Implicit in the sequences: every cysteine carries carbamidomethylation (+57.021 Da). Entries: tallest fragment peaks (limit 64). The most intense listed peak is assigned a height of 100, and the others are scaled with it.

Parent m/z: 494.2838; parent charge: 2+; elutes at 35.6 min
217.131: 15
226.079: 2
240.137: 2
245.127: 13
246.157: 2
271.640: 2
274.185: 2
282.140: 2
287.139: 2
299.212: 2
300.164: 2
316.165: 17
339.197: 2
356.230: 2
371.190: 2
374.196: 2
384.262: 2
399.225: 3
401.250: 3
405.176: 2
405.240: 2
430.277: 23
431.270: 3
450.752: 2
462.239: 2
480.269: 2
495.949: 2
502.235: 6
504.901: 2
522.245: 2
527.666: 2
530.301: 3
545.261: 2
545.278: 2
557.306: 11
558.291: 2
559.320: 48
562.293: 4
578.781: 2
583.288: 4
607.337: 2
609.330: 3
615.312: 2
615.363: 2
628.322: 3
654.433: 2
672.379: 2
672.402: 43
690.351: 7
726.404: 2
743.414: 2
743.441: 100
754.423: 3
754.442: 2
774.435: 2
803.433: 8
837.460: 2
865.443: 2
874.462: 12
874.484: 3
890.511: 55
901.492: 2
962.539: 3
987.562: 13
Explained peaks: 274.185 (y2 +VR), 430.277 (y4 +GV), 559.320 (y5 +E), 672.402 (y6 +I), 743.441 (y7 +A), 890.511 (y8 +F), 245.127 (b2 +PF), 316.165 (b3 +A), 558.291 (b5 +IE), 615.312 (b6 +G), 356.230 (y3-NH3), 726.404 (y7-NH3), 217.131 (a2), 987.562 (p), 371.190 (internal AIEG), 399.225 (internal IEGV)
Putative IDs:
1. PFAIEGVVR (prob. 99%)
Calculated monoisotopic mass: 986.5549 Da
Matched intensity: 71%
Species: Caulobacter vibrioides

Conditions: Species: Caulobacter vibrioides NA1000. Experimental condition: strain: NA1000; material: whole cells. Proteolysis: trypsin. The data come from timsTOF Pro.